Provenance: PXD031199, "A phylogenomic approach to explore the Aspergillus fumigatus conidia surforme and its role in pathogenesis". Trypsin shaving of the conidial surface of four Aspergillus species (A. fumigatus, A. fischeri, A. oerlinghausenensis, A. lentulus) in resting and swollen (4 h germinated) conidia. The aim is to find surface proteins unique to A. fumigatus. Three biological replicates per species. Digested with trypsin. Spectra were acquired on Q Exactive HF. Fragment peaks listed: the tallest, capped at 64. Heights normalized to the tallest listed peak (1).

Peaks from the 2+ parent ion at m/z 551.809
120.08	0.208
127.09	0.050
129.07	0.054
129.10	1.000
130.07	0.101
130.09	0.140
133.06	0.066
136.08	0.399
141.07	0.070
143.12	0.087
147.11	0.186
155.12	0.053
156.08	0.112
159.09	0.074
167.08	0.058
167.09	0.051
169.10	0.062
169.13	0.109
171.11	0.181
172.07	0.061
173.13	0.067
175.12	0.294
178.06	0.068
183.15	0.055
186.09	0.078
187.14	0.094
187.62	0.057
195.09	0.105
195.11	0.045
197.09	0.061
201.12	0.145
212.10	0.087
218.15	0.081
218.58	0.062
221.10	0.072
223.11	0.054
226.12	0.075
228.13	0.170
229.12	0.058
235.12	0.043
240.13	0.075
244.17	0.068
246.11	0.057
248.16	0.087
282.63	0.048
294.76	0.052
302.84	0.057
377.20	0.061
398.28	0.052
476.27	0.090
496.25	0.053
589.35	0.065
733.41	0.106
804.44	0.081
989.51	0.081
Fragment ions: {"147.11": "y1 +K", "248.16": "y2 +T", "377.20": "y3 +E", "476.27": "y4 +V", "589.35": "y5 +L", "733.41": "y7 +GS", "804.44": "y8 +A", "989.51": "y11 +GGA", "171.11": "b2 +IG", "228.13": "b3 +G", "129.10": "y1-H2O", "130.09": "y1-NH3", "496.25": "b7-H2O", "143.12": "a2", "186.09": "int GGA"}
What it could be:
1. IGGAAGSLVETK (99%)
Calculated monoisotopic mass: 1101.6030 Da
Explained intensity: 42%
Cleavages seen: 10 of 11
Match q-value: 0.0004
Residues whose order the peaks leave open: G6-S7